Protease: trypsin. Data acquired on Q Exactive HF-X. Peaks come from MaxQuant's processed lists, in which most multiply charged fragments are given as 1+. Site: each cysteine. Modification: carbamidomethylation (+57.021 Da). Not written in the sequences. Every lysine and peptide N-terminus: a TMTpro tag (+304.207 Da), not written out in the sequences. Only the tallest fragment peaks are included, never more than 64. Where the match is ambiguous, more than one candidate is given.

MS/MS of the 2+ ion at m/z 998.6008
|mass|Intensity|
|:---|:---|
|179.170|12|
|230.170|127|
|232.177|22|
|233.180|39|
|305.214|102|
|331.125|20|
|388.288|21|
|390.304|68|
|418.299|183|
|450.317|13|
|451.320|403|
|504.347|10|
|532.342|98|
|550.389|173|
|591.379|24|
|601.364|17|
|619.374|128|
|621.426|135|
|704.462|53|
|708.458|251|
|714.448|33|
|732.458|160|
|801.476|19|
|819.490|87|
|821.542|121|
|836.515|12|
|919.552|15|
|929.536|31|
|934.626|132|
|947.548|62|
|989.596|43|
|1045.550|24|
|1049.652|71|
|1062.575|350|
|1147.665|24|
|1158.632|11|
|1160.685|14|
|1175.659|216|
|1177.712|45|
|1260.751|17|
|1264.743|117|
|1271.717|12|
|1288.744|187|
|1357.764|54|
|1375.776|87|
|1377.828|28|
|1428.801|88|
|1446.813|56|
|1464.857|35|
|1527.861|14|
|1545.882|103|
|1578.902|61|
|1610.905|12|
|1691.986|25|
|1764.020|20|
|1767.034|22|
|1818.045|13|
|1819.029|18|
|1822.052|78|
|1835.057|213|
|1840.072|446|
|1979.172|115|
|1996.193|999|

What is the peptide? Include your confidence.
- LNSLSQDLLSAVK: confident

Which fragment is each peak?
451.320 y1 | 550.389 y2 | 621.426 y3 | 708.458 y4 | 821.542 y5 | 934.626 y6 | 1049.652 y7 | 1177.712 y8 | 1264.743 y9 | 1377.828 y10 | 1464.857 y11 | 1578.902 y12 | 418.299 b1 | 532.342 b2 | 619.374 b3 | 732.458 b4 | 819.490 b5 | 947.548 b6 | 1062.575 b7 | 1175.659 b8 | 1288.744 b9 | 1375.776 b10 | 1446.813 b11 | 1545.882 b12 | 1160.685 y8-NH3 | 601.364 b3-H2O | 714.448 b4-H2O | 801.476 b5-H2O | 929.536 b6-H2O | 1045.550 b7-NH3 | 1158.632 b8-NH3 | 1271.717 b9-NH3 | 1357.764 b10-H2O | 1428.801 b11-H2O | 1527.861 b12-H2O | 390.304 a1 | 504.347 a2 | 591.379 a3 | 704.462 a4 | 919.552 a6 | 1147.665 a8 | 1260.751 a9 | 989.596 precursor-H2O²⁺ | 1996.193 precursor | 331.125 internal SQD | 305.214 whole tag

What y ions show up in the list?
y1, y2, y3, y4, y5, y6, y7, y8, y9, y10, y11 and y12.

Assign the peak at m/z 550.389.
The ion y2 accounts for m/z 550.389: the last 2 residues (VK), charge 1+.

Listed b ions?
b1, b2, b3, b4, b5, b6, b7, b8, b9, b10, b11 and b12.